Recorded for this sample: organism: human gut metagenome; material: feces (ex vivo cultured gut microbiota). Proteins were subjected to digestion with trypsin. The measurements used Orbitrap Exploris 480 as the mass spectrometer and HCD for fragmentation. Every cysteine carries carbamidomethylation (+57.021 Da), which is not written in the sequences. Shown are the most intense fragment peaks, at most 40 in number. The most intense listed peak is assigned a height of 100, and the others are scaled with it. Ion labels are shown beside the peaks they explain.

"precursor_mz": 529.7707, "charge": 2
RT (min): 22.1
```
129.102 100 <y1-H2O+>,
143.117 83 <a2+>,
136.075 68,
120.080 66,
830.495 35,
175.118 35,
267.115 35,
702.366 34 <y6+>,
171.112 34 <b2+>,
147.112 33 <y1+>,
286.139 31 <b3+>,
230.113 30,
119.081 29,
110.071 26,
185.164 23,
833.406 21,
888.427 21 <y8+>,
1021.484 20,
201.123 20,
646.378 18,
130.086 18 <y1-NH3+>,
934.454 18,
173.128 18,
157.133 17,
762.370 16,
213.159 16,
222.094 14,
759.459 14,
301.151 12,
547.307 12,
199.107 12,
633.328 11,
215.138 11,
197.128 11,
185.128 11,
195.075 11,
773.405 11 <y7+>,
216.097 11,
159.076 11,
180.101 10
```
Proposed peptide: GLDAPESELK
Estimated probability: 80%
Observed mass: 1057.527 Da